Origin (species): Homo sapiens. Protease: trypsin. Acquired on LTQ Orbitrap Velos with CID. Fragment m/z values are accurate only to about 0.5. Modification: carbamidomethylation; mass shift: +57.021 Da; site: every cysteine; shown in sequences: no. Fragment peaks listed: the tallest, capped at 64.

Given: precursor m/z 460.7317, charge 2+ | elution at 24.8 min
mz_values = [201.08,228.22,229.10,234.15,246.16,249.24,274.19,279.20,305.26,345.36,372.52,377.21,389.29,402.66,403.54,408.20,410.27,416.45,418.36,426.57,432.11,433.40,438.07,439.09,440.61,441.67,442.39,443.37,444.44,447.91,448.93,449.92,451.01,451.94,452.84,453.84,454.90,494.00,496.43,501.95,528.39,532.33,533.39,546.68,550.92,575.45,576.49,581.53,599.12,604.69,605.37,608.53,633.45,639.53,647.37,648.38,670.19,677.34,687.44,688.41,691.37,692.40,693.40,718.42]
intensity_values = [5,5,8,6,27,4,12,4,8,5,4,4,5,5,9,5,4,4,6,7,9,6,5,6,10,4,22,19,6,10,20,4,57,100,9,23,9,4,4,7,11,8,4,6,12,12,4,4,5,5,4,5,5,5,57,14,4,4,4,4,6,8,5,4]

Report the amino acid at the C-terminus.
It is lysine (K).

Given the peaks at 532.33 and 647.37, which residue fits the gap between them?
Observed 115.04, residue mass 115.03, matched to aspartate (D).

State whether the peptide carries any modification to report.
No, none to report.

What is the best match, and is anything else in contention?
1) CLDNLASK | secure, 98%

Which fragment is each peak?
* 234.15 = y(2) +SK
* 305.26 = y(3) +A
* 418.36 = y(4) +L
* 532.33 = y(5) +N
* 647.37 = y(6) +D
* 274.19 = b(2) +CL
* 389.29 = b(3) +D
* 687.44 = b(6) +NLA
* 246.16 = a(2)
* 451.94 = prec-H2O 2+
* 533.39 = y(5) M+1
* 648.38 = y(6) M+1